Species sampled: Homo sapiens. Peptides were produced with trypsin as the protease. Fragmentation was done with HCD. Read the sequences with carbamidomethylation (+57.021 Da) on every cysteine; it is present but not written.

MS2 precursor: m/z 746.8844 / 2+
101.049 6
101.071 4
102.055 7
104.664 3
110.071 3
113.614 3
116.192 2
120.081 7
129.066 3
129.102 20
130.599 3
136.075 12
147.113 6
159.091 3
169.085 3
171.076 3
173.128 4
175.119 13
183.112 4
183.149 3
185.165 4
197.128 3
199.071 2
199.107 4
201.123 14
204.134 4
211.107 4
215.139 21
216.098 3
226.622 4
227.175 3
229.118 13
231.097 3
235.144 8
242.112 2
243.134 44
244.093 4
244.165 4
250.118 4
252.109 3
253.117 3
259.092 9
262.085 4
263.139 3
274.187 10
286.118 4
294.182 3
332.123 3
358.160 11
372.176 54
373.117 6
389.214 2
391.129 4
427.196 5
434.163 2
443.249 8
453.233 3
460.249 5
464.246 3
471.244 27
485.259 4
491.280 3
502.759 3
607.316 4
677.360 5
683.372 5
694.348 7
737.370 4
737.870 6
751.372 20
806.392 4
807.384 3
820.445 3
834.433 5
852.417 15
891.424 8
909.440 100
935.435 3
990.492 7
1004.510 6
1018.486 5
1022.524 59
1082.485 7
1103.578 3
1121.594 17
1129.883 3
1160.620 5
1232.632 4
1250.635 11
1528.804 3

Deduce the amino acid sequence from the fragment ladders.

The neutral mass calculated from the precursor m/z 746.8844 and charge 2+ is 1491.754 Da.

We read the y series from the C-terminus, starting from water plus a proton (19.018):
y1 175.119: +156.101 = R
y2 274.187: +99.068 = V
y ion 460.249: +186.062 = a gap, perhaps W, or A + D, or E + G
y ion 607.316: +147.067 = F
y ion 694.348: +87.032 = S
y ion 751.372: +57.024 = G
y ion 852.417: +101.045 = T
y ion 909.440: +57.023 = G
y ion 1022.524: +113.084 = L/I
y ion 1121.594: +99.070 = V
y ion 1250.635: +129.041 = E
What is left from the last y ion to MH+: 242.13 = a gap, perhaps E + L/I, or K + N

b ladder, read from the N-terminal end, beginning with a proton (1.007):
b2 243.134: +242.127 = a gap, perhaps E + L/I, or K + N
b3 372.176: +129.042 = E
b4 471.244: +99.068 = V

Putting the steps together: [gap 242.127]EVLGTGSF[gap 186.062]VR. This is not a full sequence. L is written for L/I.

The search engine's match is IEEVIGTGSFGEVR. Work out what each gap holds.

242.127 Da is IE, whose residues add up to 242.127.
186.062 Da is GE, whose residues add up to 186.064.
The peptide's calculated mass is 1491.757 Da.

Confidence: 0.99
Peak labels:
- 909.440: y(9)
- 1022.524: y(10)
- 372.176: b(3)
- 243.134: b(2)
- 471.244: b(4)
- 215.139: a(2)
- 751.372: y(7)
- 1121.594: y(11)
- 852.417: y(8)
- 201.123: int(EV-CO)
- 175.119: y(1)
- 229.118: int(EV)
- 358.160: int(EEV)
- 1250.635: y(12)
- 274.187: y(2)
- 259.092: int(EE)
- 443.249: a(4)
- 891.424: y(9)-H2O
- 694.348: y(6)
- 120.081: Imm-F
- 102.055: Imm-E
- 1004.510: y(10)-H2O
- 460.249: y(4)
- 607.316: y(5)
- 1232.632: y(12)-H2O
- 211.107: int(EV-H2O)
- 453.233: b(4)-H2O
- 1103.578: y(11)-H2O
- 216.098: int(GTG)
- 502.759: y(10)-H2O 2+
- 231.097: int(EE-CO)
Apparently also in the isolation window: CTELNQAWSSLGK/2 at m/z 747.35, with y(1) 147.113, y(2) 204.134, b(2) 262.085, b(3) 391.129, y(5) 491.280, y(6) 677.360, y(9) 990.492